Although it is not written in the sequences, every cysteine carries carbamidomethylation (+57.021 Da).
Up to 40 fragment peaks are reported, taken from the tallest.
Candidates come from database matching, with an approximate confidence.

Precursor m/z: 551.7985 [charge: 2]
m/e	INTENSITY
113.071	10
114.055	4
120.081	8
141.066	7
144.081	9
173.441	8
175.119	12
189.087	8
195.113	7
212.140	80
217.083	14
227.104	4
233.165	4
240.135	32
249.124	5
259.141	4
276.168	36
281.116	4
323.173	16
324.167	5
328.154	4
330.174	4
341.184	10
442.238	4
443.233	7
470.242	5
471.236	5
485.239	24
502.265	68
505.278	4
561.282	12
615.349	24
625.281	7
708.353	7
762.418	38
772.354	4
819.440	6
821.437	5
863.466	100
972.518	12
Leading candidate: (+26.02)-NVTFIPETR
Probability correct: 90%
Other possibilities: none found
Calculated monoisotopic mass: 1101.5819 Da; Mass error: +0.5 ppm; Matched intensity: 77%; Observed mass: 1101.582 Da
Peak assignments: 863.466 [y7], 212.140 [a2], 502.265 [y4], 762.418 [y6], 276.168 [y2], 240.135 [b2], 615.349 [y5], 485.239 [y4-NH3], 323.173 [b3-H2O], 175.119 [y1], 113.071 [a1], 341.184 [b3], 120.081 [imm. F], 141.066 [b1], 470.242 [b4-H2O], 249.124 [internal TF], 259.141 [y2-NH3], 227.104 [internal PE], 328.154 [internal PET]

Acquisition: Sample organism: Fusobacterium nucleatum subsp. nucleatum ATCC 23726. Sample details: strain: ATCC 23726. The enzyme used for digestion was trypsin. Tandem mass spectra were obtained on Orbitrap Fusion by means of HCD fragmentation.